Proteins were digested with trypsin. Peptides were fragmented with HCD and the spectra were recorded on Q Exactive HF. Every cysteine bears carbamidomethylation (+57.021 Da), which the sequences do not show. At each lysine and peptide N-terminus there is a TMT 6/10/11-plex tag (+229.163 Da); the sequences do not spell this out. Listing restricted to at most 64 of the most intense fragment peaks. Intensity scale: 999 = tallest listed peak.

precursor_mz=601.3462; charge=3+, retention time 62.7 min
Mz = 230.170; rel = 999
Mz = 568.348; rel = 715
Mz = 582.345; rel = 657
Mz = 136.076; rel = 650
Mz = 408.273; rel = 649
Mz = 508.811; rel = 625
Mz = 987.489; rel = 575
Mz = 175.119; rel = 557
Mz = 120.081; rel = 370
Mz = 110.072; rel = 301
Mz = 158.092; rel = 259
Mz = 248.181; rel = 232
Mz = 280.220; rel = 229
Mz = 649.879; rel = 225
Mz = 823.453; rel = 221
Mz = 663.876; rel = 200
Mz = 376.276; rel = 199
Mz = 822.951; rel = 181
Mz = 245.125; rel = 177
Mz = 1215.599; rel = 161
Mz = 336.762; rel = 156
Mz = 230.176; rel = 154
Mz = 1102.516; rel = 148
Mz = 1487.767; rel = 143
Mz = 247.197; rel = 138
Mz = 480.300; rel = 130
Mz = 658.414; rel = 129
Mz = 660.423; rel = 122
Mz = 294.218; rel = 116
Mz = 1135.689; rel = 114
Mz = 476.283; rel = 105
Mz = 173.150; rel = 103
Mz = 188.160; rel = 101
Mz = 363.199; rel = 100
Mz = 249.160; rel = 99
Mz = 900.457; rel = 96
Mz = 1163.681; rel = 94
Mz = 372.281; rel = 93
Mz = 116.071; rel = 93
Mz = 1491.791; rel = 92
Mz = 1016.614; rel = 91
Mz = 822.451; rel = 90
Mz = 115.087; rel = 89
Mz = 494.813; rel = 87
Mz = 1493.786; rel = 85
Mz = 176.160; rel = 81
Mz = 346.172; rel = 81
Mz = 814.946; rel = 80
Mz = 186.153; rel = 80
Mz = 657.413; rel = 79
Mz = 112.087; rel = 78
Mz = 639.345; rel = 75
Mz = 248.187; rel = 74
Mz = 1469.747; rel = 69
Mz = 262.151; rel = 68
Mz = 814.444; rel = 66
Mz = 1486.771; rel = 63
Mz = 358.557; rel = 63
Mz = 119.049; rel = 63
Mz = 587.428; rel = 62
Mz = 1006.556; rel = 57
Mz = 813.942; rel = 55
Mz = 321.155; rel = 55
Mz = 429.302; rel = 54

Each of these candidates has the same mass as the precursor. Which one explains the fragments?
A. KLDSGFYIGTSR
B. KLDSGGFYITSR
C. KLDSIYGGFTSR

The peptide is KLDSGGFYITSR (B).

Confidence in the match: high
Fragment annotation:
175.119,y1 +R
262.151,y2 +S
363.199,y3 +T
476.283,y4 +I
639.345,y5 +Y
900.457,y8 +GGF
987.489,y9 +S
1102.516,y10 +D
1215.599,y11 +L
587.428,b1 +K
294.218,b1^2
408.273,b3^2 +LD
480.300,b5^2 +SG
1016.614,b6 +G
508.811,b6^2
1163.681,b7 +F
582.345,b7^2
663.876,b8^2 +Y
158.092,y1-NH3
245.125,y2-NH3
346.172,y3-NH3
1135.689,a7
112.087,imm R-NH3
120.081,imm F
136.076,imm Y
230.170,tag ion